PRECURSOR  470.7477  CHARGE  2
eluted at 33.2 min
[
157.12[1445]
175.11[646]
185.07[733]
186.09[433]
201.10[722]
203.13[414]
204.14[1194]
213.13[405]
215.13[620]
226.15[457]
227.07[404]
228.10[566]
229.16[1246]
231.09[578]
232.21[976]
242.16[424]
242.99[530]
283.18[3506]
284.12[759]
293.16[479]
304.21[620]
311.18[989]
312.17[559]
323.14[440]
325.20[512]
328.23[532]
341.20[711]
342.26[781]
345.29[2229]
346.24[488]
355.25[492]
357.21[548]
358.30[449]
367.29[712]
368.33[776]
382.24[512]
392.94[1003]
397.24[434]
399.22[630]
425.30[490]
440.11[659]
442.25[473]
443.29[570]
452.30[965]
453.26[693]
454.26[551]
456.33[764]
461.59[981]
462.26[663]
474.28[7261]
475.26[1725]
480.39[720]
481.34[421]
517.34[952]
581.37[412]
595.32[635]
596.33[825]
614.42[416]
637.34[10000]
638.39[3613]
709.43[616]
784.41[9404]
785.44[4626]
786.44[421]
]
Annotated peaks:
175.11 y1 +R
232.21 y2 +G
345.29 y3 +L
474.28 y4 +E
637.34 y5 +Y
784.41 y6 +F
392.94 y6 2+
157.12 b2 +GV
304.21 b3 +F
596.33 b5 +YE
709.43 b6 +L
215.13 y2-NH3
328.23 y3-NH3
456.33 y4-H2O
461.59 prec-H2O 2+
475.26 y4 isotope
638.39 y5 isotope
785.44 y6 isotope
Sequences that fit:
* GVFYELGR | very high, 99%
Modifications: none
Calculated mass: 939.4814 Da
Precursor mass error: -0.6 ppm
Share of listed intensity explained: 61%
Bonds covered: 6 of 7
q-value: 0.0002
Measured neutral mass: 939.481 Da
Order not shown by the fragments: G1-V2

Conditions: The sample: organism: enrichment culture (Acetobacterium wieringae and Comamonas sp.); material: cells; medium: H2/bicarbonate minimal medium; treatment: no isoprene; time: 10 days. Proteolysis was carried out with trypsin. How were the spectra acquired? On Orbitrap Fusion Lumos, using HCD. Expect fragment mass errors of up to 0.5 m/z.